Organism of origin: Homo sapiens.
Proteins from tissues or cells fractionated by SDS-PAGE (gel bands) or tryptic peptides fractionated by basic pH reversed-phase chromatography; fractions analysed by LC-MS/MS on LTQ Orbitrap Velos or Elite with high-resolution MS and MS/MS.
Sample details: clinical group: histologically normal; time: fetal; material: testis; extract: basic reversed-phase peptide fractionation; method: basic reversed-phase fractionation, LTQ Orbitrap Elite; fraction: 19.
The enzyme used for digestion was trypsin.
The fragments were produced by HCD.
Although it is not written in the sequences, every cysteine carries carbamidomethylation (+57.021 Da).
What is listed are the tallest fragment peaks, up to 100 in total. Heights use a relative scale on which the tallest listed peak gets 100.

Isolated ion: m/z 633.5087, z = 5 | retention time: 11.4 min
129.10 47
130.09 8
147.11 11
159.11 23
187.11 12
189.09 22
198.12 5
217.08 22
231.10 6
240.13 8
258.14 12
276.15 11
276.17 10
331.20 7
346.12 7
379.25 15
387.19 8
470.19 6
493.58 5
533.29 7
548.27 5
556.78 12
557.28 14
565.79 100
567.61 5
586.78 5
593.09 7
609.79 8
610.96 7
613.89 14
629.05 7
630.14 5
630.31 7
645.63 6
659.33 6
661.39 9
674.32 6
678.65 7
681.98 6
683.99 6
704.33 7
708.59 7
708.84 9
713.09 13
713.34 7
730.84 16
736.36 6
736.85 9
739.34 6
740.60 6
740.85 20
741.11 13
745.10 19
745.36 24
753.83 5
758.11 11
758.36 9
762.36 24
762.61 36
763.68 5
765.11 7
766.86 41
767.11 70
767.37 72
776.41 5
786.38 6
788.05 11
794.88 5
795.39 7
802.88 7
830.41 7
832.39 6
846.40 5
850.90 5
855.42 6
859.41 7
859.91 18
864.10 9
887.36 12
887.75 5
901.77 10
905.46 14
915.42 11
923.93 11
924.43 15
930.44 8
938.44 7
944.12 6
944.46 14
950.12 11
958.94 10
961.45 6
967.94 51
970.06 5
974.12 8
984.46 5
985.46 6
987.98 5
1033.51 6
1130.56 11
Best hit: VSEEETKKEEKEEKSQDPQEDKKEEK
Match probability: 99%
Modifications: none | Molecular formula: C130H215N35O56 | Share of listed intensity explained: 36% | Bond coverage: 17 of 25 | Protein's organism: Homo sapiens | Measured neutral mass: 3162.507 Da
Peak labels: 147.11 -> y1 | 276.15 -> y2 | 533.29 -> y4 | 661.39 -> y5 | 331.20 -> y5++ | 776.41 -> y6 | 905.46 -> y7 | 1033.51 -> y8 | 1130.56 -> y9 | 565.79 -> y9++ | 730.84 -> y12++ | 794.88 -> y13++ | 859.41 -> y14++ | 923.93 -> y15++ | 987.98 -> y16++ | 830.41 -> y20+++ | 864.10 -> y21+++ | 950.12 -> y23+++ | 187.11 -> b2 | 659.33 -> b11++ | 678.65 -> b17+++ | 129.10 -> y1-H2O | 130.09 -> y1-NH3 | 258.14 -> y2-H2O | 387.19 -> y3-H2O | 556.78 -> y9-H2O++ | 786.38 -> y13-NH3++ | 850.90 -> y14-NH3++ | 915.42 -> y15-NH3++ | 159.11 -> a2 | 346.12 -> int SEE | 470.19 -> int DPQE | 557.28 -> y9-H2O++ iso1 | 795.39 -> y13++ iso1 | 924.43 -> y15++ iso1